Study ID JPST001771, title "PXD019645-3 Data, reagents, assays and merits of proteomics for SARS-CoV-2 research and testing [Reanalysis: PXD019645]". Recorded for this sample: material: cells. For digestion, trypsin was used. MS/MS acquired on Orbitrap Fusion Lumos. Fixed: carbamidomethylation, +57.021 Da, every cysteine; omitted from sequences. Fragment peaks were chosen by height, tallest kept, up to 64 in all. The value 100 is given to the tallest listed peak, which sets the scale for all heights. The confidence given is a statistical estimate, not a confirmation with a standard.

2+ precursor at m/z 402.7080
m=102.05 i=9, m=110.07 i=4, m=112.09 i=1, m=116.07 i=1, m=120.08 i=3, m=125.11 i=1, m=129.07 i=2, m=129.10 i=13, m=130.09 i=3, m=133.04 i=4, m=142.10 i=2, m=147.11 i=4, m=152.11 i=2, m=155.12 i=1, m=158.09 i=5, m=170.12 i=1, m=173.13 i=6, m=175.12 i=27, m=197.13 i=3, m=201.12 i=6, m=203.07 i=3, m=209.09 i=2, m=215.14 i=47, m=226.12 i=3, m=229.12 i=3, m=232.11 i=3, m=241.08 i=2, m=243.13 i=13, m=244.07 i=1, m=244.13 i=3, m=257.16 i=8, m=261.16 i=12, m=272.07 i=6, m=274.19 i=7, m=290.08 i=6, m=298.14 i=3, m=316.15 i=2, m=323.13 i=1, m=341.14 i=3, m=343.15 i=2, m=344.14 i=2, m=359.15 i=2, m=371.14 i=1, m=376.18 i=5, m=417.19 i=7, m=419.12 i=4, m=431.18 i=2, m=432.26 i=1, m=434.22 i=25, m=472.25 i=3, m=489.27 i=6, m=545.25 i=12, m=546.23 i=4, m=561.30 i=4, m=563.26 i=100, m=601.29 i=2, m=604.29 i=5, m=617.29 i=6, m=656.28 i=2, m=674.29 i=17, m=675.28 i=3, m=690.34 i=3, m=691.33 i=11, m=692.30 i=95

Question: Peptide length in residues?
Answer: It has 7 residues.

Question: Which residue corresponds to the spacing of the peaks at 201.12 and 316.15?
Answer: Gap 115.03: aspartate (D), residue mass 115.03.

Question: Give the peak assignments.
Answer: 147.11 = y1, 261.16 = y2, 376.18 = y3, 489.27 = y4, 604.29 = y5, 691.33 = y6, 201.12 = b2, 316.15 = b3, 129.10 = y1-H2O, 130.09 = y1-NH3, 244.13 = y2-NH3, 359.15 = y3-NH3, 674.29 = y6-NH3, 298.14 = b3-H2O, 173.13 = a2

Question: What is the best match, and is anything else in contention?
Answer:
  LSDLDNK | 99%

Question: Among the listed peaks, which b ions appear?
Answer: b2 and b3.